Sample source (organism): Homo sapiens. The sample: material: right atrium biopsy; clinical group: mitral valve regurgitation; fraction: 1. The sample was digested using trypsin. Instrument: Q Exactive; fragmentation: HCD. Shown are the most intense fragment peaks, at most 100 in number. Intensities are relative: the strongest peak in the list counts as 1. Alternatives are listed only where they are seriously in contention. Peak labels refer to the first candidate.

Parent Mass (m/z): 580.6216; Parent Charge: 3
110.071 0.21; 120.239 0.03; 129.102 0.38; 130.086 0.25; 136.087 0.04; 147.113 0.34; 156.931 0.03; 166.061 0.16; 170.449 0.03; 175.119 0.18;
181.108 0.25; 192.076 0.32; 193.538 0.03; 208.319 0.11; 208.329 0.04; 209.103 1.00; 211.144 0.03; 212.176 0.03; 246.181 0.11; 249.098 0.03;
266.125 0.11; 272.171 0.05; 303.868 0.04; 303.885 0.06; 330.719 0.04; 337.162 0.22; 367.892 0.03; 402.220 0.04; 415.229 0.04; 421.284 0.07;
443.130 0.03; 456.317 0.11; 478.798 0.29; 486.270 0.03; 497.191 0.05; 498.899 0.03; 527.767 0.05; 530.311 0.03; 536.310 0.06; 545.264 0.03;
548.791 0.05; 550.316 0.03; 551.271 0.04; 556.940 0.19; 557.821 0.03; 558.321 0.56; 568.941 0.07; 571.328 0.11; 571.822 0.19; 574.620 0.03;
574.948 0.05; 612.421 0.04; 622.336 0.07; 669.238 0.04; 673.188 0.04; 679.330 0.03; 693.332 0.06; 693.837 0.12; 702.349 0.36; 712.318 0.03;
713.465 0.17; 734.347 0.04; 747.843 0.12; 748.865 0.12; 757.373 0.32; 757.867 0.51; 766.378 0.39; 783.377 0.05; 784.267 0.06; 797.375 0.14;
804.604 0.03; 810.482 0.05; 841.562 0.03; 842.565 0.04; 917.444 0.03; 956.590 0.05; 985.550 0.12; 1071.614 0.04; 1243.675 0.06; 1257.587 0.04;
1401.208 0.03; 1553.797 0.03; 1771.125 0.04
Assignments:
147.113  y1 +K
246.181  y2 +V
456.317  y4 +PL
612.421  y5 +R
713.465  y6 +T
841.562  y7 +K
421.284  y7(2+)
956.590  y8 +D
478.798  y8(2+)
1071.614  y9 +D
536.310  y9(2+)
622.336  y11(2+) +GD
702.349  y12(2+) +C(+57.02)
766.378  y13(2+) +Q
556.940  y14(3+) +H
209.103  b2 +AH
337.162  b3 +Q
497.191  b4 +C(+57.02)
249.098  b4(2+)
669.238  b6 +GD
784.267  b7 +D
747.843  b13(2+)
797.375  b14(2+) +V
129.102  y1-H2O
130.086  y1-NH3
693.837  y12-NH3(2+)
757.373  y13-H2O(2+)
757.867  y13-NH3(2+)
181.108  a2
574.620  parent-H2O(3+)
574.948  parent-NH3(3+)
211.144  internal PL
266.125  internal HQ
110.071  immonium H
842.565  y7 M+1
Best candidate: AHQC(+57.02)GDDDKTRPLVK
Estimated probability: 99%
Runners-up: none
Formula: C71H118N24O25S | Monoisotopic mass: 1738.8421 Da | Share of listed intensity explained: 65% | Backbone bonds with an ion: 12 of 14 | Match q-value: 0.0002 | Protein match: Telomerase RNA component interacting RNase (TRIR, Q9BQ61) | Position in protein: 162-176 | Observed mass: 1738.843 Da